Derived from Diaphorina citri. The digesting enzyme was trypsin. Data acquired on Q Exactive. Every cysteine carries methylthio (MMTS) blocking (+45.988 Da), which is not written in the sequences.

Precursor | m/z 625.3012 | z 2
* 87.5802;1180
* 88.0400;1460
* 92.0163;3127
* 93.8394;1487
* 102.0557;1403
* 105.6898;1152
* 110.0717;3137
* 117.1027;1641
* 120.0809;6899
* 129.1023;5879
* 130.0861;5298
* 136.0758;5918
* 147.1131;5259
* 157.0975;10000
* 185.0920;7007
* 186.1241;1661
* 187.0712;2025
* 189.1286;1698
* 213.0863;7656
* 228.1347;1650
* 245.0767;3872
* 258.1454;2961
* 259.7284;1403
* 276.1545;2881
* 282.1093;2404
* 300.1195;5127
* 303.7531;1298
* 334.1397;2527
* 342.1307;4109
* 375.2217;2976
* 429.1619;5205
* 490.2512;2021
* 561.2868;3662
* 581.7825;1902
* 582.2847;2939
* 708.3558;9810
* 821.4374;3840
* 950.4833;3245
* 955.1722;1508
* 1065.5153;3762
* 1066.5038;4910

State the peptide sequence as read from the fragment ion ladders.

Neutral mass 1248.588 Da (precursor m/z 625.3012, 2+).

y ladder as read from the C-terminus, with water plus a proton (19.018) as the base:
y1 147.1131: +128.0953 = K
y2 276.1545: +129.0414 = E
y3 375.2217: +99.0672 = V
y4 490.2512: +115.0295 = D
y5 561.2868: +71.0356 = A
y6 708.3558: +147.0690 = F
y7 821.4374: +113.0816 = L/I
y8 950.4833: +129.0459 = E
y9 1065.5153: +115.0320 = D
Last y ion to MH+: 184.08 = a gap (could be P + S, in either order)

b series, N-terminal end first, starting from the mass of a proton (1.007):
b2 185.0920: +184.0847 = a gap (could be P + S, in either order)
b3 300.1195: +115.0275 = D
b4 429.1619: +129.0424 = E

Sequence with mass gaps: <184.0847>DELFADVEK. I and L are not distinguished.

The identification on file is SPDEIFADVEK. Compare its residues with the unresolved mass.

The gap of 184.0847 is SP, calculated 184.085.
Its calculated mass is 1248.587 Da, and the precursor gives 1248.588.

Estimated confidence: 0.99
Ion assignments: immonium D (88.0400), immonium E (102.0557), immonium F (120.0809), y1-H2O (129.1023), y1-NH3 (130.0861), y1 (147.1131), a2 (157.0975), b2 (185.0920), internal AD (187.0712), internal PD (213.0863), internal DE (245.0767), y2-H2O (258.1454), y2 (276.1545), b3-H2O (282.1093), b3 (300.1195), internal FAD (334.1397), internal PDE (342.1307), y3 (375.2217), b4 (429.1619), y4 (490.2512), y5 (561.2868), y10++ (581.7825), y6 (708.3558), y7 (821.4374), y8 (950.4833), y9 (1065.5153)